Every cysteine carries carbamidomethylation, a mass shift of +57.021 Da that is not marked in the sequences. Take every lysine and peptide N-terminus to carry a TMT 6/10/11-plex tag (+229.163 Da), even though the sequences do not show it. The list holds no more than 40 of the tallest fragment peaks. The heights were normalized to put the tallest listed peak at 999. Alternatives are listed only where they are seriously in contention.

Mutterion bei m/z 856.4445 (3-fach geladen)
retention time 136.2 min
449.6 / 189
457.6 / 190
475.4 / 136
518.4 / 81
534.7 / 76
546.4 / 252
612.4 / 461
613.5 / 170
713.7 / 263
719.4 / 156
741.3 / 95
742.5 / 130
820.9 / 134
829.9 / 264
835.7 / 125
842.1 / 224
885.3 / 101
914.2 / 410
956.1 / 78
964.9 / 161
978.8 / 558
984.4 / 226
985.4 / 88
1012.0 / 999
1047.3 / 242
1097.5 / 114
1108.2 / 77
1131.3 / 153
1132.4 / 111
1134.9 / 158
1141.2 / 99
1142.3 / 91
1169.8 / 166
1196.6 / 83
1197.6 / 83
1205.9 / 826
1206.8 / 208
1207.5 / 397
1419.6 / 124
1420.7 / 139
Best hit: GSTAPVGGGAFPTIVEREPWD(-h2o)GR
How sure: moderate
Measured neutral mass: 2566.312 Da
Peak labels:
449.6 / 189 y7^2+
457.6 / 190 unknown
475.4 / 136 b3
518.4 / 81 a4
534.7 / 76 unknown
546.4 / 252 b4
612.4 / 461 y5
613.5 / 170 y5 isotope
713.7 / 263 unknown
719.4 / 156 unknown
741.3 / 95 y6
742.5 / 130 b6
820.9 / 134 unknown
829.9 / 264 unknown
835.7 / 125 unknown
842.1 / 224 unknown
885.3 / 101 y16^2+
914.2 / 410 b17^2+
956.1 / 78 unknown
964.9 / 161 unknown
978.8 / 558 b18^2+
984.4 / 226 unknown
985.4 / 88 unknown
1012.0 / 999 y19^2+
1047.3 / 242 y20^2+
1097.5 / 114 y21^2+
1108.2 / 77 unknown
1131.3 / 153 unknown
1132.4 / 111 unknown
1134.9 / 158 unknown
1141.2 / 99 y22^2+
1142.3 / 91 unknown
1169.8 / 166 unknown
1196.6 / 83 unknown
1197.6 / 83 unknown
1205.9 / 826 unknown
1206.8 / 208 unknown
1207.5 / 397 unknown
1419.6 / 124 unknown
1420.7 / 139 unknown

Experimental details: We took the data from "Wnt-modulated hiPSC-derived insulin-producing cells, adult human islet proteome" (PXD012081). The sample under study is from Homo sapiens. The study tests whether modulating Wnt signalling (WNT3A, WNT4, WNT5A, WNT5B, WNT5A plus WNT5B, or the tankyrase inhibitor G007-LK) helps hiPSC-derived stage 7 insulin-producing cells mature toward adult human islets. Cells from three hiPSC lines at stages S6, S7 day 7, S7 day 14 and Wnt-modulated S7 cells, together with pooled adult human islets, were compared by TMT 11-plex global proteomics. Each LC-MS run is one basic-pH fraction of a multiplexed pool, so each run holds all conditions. Sample conditions: run type: fraction series; material: hiPSC-derived pancreatic endocrine cells and adult pancreatic islets (mixed in TMT pool); extract: basic pH reversed-phase peptide fraction. Proteins were proteolysed with trypsin. Instrument and fragmentation method: Orbitrap Fusion, CID. Fragment m/z values are accurate only to about 0.5.